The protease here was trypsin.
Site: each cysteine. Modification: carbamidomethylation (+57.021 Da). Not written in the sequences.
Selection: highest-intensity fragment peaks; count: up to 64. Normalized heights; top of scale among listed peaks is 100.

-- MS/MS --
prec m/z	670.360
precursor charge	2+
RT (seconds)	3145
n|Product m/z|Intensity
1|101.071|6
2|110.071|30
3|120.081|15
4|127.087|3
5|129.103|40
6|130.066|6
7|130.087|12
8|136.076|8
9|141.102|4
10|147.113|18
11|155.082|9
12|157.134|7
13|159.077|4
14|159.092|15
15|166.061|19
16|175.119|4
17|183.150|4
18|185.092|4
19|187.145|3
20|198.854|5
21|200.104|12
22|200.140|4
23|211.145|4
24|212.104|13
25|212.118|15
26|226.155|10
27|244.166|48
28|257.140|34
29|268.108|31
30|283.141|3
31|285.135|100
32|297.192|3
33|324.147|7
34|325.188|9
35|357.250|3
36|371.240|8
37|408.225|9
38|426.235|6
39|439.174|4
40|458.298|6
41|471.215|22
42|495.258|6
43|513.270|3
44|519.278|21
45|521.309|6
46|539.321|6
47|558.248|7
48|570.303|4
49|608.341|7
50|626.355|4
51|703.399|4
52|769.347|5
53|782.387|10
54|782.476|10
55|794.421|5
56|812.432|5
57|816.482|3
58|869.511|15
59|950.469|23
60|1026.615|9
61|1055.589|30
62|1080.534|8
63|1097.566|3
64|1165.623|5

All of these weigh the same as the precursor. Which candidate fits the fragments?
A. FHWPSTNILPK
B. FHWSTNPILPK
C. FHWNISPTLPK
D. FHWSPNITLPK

Select D (FHWSPNITLPK). The matched b and y ions number 7 for A, 9 for B, 8 for C and 11 for D.

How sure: 99%
Peak labels: imm H = 110.071 | imm F = 120.081 | y1-H2O = 129.103 | y1-NH3 = 130.087 | y1 = 147.113 | imm W = 159.092 | internal-LP-CO = 183.150 | internal-SP = 185.092 | internal-LP = 211.145 | internal-PN = 212.104 | y2-H2O = 226.155 | y2 = 244.166 | a2 = 257.140 | b2 = 285.135 | internal-HW = 324.147 | internal-PNI = 325.188 | y3 = 357.250 | internal-PNIT = 426.235 | y4 = 458.298 | b3 = 471.215 | internal-PNITL = 539.321 | b4 = 558.248 | b6 = 769.347 | y7 = 782.476 | y8 = 869.511 | y9 = 1055.589
Probable co-eluting peptide: GAAIAEDGLGKPIIALPSSTK, 3+, precursor 670.38. Ions: b3 = 200.104 | b6 = 513.270 | y5 = 519.278 | y7 = 703.399 | y8 = 816.482 | y10 = 1026.615